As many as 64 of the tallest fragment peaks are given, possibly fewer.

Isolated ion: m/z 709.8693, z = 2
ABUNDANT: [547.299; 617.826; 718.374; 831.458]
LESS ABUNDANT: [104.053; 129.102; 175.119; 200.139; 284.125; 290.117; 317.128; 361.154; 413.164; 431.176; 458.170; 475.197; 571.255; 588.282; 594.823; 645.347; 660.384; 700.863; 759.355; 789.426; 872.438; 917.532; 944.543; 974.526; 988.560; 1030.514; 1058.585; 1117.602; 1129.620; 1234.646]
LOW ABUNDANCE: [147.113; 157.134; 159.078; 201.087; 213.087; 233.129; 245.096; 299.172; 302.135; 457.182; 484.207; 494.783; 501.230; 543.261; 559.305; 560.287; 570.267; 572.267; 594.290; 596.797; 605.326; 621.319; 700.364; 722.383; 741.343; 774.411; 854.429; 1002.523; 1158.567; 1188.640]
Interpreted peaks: y1 = 147.113; y7 = 621.319; y8 = 718.374; y9 = 831.458; y10 = 944.543; y11 = 1058.585; y12 = 1129.620; b2 = 159.078; b3 = 290.117; b4 = 361.154; b5 = 475.197; b6 = 588.282; y1-H2O = 129.102; y2-H2O = 200.139; y8-H2O = 700.364; b5-H2O = 457.182; b5-NH3 = 458.170; b6-H2O = 570.267; b6-NH3 = 571.255; a6 = 560.287; precursor-H2O++ = 700.863; internal ANI = 299.172; internal MAN = 317.128; internal PSSTGA = 501.230; imm. M = 104.053
Rank 1: SAMANIIPSSTGAAK, confident
Formula: C59H103N17O21S | Precursor error: +0.4 ppm | Intensity explained: 52% | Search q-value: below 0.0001 | Neutral mass: 1417.724 Da | Order not shown by the fragments: S1-A2, S9-A14

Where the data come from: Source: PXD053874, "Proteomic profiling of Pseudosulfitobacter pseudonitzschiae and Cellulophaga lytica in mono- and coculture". The study covers Cellulophaga lytica and Pseudosulfitobacter pseudonitzschiae. Recorded for this sample: material: cells from agar colonies; medium: RMAR agar (1.2% agar). Proteolysis: trypsin. Spectra were acquired by HCD fragmentation; the instrument was Orbitrap Exploris 480.